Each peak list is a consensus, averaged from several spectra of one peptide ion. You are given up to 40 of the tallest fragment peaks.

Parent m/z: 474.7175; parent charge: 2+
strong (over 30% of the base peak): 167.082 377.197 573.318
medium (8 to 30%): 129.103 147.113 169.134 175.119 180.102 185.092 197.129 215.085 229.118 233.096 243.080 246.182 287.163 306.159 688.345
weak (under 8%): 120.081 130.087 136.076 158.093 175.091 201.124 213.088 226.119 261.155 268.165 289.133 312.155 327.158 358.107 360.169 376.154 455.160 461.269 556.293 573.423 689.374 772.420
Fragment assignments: y5 = 573.318; y3 = 377.197; internal DP-CO = 185.092; y1 = 175.119; internal PV-CO = 169.134; y5++ = 287.163; b2-H2O = 243.080; a2 = 233.096; y6 = 688.345; y2 = 306.159; internal PV = 197.129; internal PVA = 268.165; y3-NH3 = 360.169; b4-H2O = 455.160; y5-NH3 = 556.293; y1-NH3 = 158.093; b3-H2O = 358.107; y2-NH3 = 289.133; internal DP = 213.088; internal DPV = 312.155
Best match: EMDPVAMR
Confidence in the match: 99%
Bonds covered: 5 of 7; Order taken from the database: E1-M2, P4-V5

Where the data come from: The biological source of the sample is Escherichia coli. The peptide ions were fragmented by HCD.